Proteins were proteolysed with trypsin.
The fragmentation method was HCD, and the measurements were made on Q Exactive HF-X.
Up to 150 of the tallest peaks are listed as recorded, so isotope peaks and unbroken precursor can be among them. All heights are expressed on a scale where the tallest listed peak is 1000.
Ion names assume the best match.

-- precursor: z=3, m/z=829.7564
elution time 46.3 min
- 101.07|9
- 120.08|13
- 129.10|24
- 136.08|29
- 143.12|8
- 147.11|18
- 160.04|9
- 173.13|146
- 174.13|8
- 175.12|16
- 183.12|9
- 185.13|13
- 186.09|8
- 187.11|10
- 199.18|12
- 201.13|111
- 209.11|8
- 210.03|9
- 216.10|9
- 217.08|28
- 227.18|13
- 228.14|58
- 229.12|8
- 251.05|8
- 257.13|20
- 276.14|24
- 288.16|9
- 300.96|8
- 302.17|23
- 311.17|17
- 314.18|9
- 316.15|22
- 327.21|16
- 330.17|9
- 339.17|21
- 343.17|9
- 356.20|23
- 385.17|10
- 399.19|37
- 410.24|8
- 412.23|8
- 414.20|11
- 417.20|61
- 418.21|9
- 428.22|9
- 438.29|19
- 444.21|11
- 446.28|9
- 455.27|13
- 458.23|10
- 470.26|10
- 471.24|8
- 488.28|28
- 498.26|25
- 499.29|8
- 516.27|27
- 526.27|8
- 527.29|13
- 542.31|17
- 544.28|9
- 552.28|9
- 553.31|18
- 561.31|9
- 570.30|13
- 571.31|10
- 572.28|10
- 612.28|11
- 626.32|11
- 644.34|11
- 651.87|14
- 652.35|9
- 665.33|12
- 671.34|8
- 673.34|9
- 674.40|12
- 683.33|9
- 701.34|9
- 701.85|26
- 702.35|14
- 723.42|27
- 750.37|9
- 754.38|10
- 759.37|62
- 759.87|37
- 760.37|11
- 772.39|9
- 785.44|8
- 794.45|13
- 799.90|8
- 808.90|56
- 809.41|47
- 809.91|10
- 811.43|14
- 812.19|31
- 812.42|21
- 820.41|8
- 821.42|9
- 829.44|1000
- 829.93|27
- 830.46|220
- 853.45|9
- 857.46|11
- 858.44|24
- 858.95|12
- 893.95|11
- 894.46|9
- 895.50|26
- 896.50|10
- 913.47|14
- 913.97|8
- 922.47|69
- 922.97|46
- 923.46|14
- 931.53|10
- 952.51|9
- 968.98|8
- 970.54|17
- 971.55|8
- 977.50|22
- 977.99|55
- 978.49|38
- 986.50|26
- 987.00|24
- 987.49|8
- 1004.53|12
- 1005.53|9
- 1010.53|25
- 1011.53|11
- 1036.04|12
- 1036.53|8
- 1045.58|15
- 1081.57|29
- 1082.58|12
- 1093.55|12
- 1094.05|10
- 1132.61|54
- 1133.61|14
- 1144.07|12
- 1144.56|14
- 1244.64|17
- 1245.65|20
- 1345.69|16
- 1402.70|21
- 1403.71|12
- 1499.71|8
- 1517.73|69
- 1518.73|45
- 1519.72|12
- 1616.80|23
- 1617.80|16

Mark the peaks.
147.11: y1 +K; 553.31: y4 +DYK; 723.42: y6 +GL; 794.45: y7 +A; 895.50: y8 +T; 1010.53: y9 +D; 1081.57: y10 +A; 1244.64: y11 +Y; 1345.69: y12 +T; 673.34: y12(2+); 1402.70: y13 +G; 701.85: y13(2+); 1517.73: y14 +N[+0.9840]; 759.37: y14(2+); 1616.80: y15 +V; 808.90: y15(2+); 858.44: y16(2+) +V; 893.95: y17(2+) +A; 922.47: y18(2+) +G; 986.50: y19(2+) +Q; 1036.04: y20(2+) +V; 1093.55: y21(2+) +D; 1144.07: y22(2+) +T; 201.13: b2 +SL; 302.17: b3 +T; 417.20: b4 +D; 516.27: b5 +V; 644.34: b6 +Q; 772.39: b8 +GA; 970.54: b10 +VV; 129.10: y1-18; 1499.71: y14-18; 750.37: y14-18(2+); 799.90: y15-18(2+); 913.47: y18-18(2+); 977.50: y19-18(2+); 977.99: y19-17(2+); 183.12: b2-18; 399.19: b4-18; 498.26: b5-18; 626.32: b6-18; 683.33: b7-18; 754.38: b8-18; 853.45: b9-18; 173.13: a2; 488.28: a5; 186.09: internal QG; 217.08: internal TD; 228.14: internal VQ; 229.12: internal LD; 257.13: internal QGA; 314.18: internal VVN[+0.9840]; 316.15: internal TDV; 327.21: internal GAVV; 330.17: internal LTD; 343.17: internal DVQ; 356.20: internal VQGA; 101.07: immonium Q; 136.08: immonium Y; 174.13: a2+i; 418.21: b4+i; 702.35: y13(2+)+i; 759.87: y14(2+)+i; 760.37: y14(2+)+2i; 809.41: y15(2+)+i; 809.91: y15(2+)+2i; 858.95: y16(2+)+i; 894.46: y17(2+)+i; 896.50: y8+i; 913.97: y18-18(2+)+i; 922.97: y18(2+)+i; 971.55: b10+i; 978.49: y19-17(2+)+i; 987.00: y19(2+)+i; 987.49: y19(2+)+2i; 1082.58: y10+i; 1094.05: y21(2+)+i; 1245.65: y11+i; 1403.71: y13+i; 1518.73: y14+i; 1617.80: y15+i

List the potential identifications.
SLTDVQGAVVN[+0.9840]GTYADTAGLDYKK
Match confidence: almost certain, 99%
Could also be: nothing close